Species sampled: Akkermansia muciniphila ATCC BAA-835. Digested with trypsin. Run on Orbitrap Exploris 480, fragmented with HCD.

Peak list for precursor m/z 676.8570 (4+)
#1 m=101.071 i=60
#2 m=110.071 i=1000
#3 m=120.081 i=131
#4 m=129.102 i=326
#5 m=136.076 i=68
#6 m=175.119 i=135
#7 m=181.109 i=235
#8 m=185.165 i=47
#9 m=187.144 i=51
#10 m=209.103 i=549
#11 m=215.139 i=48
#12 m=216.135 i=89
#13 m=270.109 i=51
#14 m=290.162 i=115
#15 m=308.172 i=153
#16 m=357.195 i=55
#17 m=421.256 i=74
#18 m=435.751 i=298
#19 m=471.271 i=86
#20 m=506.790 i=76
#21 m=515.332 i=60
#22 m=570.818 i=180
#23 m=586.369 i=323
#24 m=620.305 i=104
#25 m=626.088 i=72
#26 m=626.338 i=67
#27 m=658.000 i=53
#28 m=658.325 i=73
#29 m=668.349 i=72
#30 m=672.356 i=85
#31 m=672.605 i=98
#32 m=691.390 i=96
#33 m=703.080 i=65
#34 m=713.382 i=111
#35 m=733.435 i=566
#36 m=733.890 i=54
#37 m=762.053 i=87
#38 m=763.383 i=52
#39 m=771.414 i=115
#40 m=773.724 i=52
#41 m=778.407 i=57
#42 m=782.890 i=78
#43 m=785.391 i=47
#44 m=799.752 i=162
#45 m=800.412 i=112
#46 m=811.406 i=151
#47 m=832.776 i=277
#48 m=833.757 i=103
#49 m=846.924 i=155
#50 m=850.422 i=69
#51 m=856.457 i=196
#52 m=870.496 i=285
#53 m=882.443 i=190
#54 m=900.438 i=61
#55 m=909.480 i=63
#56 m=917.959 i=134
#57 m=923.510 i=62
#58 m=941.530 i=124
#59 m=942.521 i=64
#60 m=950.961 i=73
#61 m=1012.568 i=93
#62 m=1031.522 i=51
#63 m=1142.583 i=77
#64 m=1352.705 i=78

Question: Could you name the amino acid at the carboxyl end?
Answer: Arginine, written R.

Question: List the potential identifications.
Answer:
1) HAVITMVTRDDLPDGAAAHFAQVIR, 0.99

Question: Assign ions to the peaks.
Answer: 110.071 immonium H, 733.435 y6, 209.103 b2, 586.369 y5, 435.751 y7^2, 870.496 y7, 832.776 y23^3, 181.109 a2, 856.457 y24^3, 882.443 b17^2, 570.818 y11^2, 799.752 y22^3, 846.924 b16^2, 308.172 b3, 811.406 b15^2, 175.119 y1, 917.959 b18^2, 120.081 immonium F, 941.530 y8, 290.162 b3-18, 620.305 b11^2, 672.605 p-17^4, 1012.568 y9, 762.053 y21^3, 471.271 y8^2, 672.356 p-18^4, 1352.705 b12, 782.890 b14^2, 1142.583 y21^2, 506.790 y9^2, 421.256 b4, 668.349 b12-17^2, 515.332 y4, 101.071 immonium Q, 658.000 b19^3, 270.109 int PDG, 187.144 int IT-28, 215.139 int IT

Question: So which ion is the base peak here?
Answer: m/z 110.071: immonium H, the immonium ion of histidine.